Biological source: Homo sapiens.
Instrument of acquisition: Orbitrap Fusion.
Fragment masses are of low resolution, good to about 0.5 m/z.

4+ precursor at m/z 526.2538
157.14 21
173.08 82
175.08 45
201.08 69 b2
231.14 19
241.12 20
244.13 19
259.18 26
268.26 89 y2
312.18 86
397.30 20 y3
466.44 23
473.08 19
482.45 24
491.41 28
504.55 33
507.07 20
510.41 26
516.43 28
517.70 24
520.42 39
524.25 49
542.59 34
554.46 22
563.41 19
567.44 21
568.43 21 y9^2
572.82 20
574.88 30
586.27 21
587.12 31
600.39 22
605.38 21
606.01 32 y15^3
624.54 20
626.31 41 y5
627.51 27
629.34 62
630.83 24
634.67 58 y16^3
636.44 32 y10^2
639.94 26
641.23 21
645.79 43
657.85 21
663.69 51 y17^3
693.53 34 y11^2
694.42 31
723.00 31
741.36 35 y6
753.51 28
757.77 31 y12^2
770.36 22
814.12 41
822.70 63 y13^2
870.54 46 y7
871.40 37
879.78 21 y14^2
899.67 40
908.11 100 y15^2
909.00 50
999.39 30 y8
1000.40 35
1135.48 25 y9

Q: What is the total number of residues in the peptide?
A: Residues: 18.

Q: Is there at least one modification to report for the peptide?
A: Yes. Mods: a heavy SILAC label on K9, a heavy SILAC label on K10 and a heavy SILAC label on K18.

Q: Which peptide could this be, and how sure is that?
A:
1. LSSGNEENK[Label:13C(6)15N(2)]K[Label:13C(6)15N(2)]EEDNDEIK[Label:13C(6)15N(2)] (very high)

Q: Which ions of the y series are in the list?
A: y2, y3, y5, y6, y7, y8, y9, y10, y11, y12, y13, y14, y15, y16 and y17.

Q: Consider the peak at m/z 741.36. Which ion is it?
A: m/z 741.36, ion y6, the last 6 residues (DNDEIK), charge 1+.

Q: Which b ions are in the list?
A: b2.